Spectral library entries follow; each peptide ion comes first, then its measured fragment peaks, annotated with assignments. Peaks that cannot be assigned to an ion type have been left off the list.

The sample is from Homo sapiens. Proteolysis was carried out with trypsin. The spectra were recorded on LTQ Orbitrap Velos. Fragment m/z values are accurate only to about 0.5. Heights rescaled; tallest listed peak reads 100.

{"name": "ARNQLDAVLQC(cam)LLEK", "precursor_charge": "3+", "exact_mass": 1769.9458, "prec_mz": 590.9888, "peaks": {"258.23": [4, "y2-H2O"],"276.13": [16, "y2"],"385.28": [5, "b7^2"],"389.28": [9, "y3"],"434.90": [36, "b8^2"],"452.44": [9, "y7^2"],"482.72": [26, "b9-NH3^2 or b9-H2O^2"],"491.36": [55, "b9^2"],"502.27": [12, "y4"],"555.31": [51, "b10^2"],"662.31": [40, "y5"],"663.18": [8, "y5 iso1"],"691.87": [31, "b12^2"],"748.48": [100, "b13^2"],"769.41": [16, "b7"],"790.44": [28, "y6"],"791.43": [14, "y6 iso1"],"812.91": [66, "b14^2"],"903.42": [13, "y7"]}}
Assignment confidence: highly likely, 90%

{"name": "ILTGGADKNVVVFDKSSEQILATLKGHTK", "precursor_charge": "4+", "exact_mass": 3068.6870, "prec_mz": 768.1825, "peaks": {"442.30": [8, "y4 or b5"],"570.17": [9, "y5"],"683.18": [10, "y6"],"823.28": [10, "b16^2"],"855.47": [10, "y8"],"941.60": [26, "a10 or b27^3"],"948.78": [100, "y27^3"],"952.11": [25, "y17^2"],"986.30": [9, "b19-H2O^2 or y28^3"],"992.77": [10, "y18-H2O^2"],"994.96": [27, "b19^2"],"1001.97": [26, "y18^2"],"1051.41": [12, "y19^2 or b20^2"],"1167.64": [9, "b12"]}}
Assignment confidence: almost certain, 99%